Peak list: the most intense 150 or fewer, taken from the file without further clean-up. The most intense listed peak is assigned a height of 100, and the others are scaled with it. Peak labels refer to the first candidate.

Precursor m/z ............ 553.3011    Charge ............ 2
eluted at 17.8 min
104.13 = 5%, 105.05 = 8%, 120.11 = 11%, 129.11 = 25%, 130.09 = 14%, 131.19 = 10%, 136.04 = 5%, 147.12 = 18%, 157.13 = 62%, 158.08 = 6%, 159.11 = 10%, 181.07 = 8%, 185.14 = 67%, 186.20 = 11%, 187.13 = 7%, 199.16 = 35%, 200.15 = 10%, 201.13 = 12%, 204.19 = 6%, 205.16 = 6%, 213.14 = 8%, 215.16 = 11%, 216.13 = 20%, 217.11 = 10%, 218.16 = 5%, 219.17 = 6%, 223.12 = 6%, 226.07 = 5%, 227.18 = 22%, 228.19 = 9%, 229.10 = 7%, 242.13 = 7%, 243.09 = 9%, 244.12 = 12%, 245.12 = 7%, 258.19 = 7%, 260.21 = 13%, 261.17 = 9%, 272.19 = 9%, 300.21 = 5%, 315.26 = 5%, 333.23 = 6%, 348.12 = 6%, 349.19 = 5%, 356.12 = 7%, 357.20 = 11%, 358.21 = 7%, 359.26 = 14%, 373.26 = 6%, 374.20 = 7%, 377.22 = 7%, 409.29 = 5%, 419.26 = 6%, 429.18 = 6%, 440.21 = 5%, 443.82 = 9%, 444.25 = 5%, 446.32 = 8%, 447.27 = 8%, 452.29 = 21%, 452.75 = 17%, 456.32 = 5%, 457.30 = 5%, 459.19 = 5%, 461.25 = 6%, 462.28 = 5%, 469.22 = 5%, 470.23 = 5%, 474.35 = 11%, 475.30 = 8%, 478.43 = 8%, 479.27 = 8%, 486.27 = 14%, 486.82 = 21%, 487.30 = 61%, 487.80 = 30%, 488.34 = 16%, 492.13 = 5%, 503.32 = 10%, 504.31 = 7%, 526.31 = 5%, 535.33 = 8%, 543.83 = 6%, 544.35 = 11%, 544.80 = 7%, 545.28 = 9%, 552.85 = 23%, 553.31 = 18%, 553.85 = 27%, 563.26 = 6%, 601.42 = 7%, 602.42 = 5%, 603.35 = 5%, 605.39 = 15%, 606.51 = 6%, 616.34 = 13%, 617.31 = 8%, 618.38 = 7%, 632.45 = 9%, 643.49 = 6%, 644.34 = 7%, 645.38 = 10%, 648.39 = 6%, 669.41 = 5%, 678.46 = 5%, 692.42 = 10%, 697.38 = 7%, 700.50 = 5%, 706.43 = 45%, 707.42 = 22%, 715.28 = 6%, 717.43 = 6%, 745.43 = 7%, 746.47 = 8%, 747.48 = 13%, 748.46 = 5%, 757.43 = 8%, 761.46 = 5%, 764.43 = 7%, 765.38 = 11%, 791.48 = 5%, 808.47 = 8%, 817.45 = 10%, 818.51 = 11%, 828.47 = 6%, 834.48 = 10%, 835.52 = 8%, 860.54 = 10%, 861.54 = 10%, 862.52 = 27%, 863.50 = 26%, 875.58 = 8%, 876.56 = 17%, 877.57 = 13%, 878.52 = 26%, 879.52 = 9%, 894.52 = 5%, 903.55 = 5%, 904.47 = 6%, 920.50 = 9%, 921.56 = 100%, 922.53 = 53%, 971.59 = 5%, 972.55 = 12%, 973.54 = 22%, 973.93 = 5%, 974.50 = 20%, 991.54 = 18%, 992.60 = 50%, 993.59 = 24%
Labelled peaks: 147.12 y1 +K, 260.21 y2 +L, 359.26 y3 +V, 474.35 y4 +D, 605.39 y5 +M, 706.43 y6 +T, 834.48 y7 +Q, 921.56 y8 +S, 992.60 y9 +A, 185.14 b2 +IA, 272.19 b3 +S, 129.11 y1-H2O, 456.32 y4-H2O, 457.30 y4-NH3, 817.45 y7-NH3, 903.55 y8-H2O, 904.47 y8-NH3, 828.47 b8-H2O, 157.13 a2, 244.12 a3, 544.35 precursor-H2O^2+, 104.13 imm(M), 606.51 y5 iso1, 707.42 y6 iso1, 922.53 y8 iso1, 993.59 y9 iso1
Match: IASQTMDVLK (0.99)
Monoisotopic mass: 1104.5849 Da
Bonds covered: 9 of 9
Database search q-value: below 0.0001
Source protein: N5-carboxyaminoimidazole ribonucleotide synthase (purK, A9A5N1)
Position in protein: 235-244
Protein's organism: Nitrosopumilus maritimus
Measured neutral mass: 1104.588 Da
Stretches of unproven order: none

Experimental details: Sample origin: Nitrosopumilus maritimus SCM1. The sample: strain: SCM1; material: whole cells; medium: trace metal clean medium with 1 mM ammonia. The proteins underwent trypsin digestion. Mass spectrometer used: Orbitrap Fusion. Fragment tolerance: 0.5 m/z.